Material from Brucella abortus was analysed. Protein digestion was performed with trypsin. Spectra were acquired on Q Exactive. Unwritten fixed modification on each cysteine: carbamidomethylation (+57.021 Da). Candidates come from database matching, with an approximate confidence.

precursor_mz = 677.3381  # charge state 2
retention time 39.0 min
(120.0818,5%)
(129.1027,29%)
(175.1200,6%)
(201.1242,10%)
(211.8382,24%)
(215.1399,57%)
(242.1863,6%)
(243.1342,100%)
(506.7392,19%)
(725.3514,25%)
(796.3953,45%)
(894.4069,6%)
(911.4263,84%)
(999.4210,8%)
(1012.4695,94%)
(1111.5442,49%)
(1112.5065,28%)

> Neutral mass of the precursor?
It comes to 1352.662 Da, via (m/z − 1.00728) × 2.

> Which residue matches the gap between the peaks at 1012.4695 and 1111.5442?
The gap amounts to 99.0747; the matching residue is valine (V) at residue mass 99.0684.

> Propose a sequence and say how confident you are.
LEVTN(+0.98)ANTSFTR (99%)

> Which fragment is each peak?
[(175.1200, "y1"), (725.3514, "y6"), (796.3953, "y7"), (911.4263, "y8"), (1012.4695, "y9"), (506.7392, "y9^2"), (1111.5442, "y10"), (243.1342, "b2"), (894.4069, "y8-NH3"), (215.1399, "a2"), (201.1242, "VT internal"), (120.0818, "imm F")]

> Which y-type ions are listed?
y1, y6, y7, y8, y9 and y10.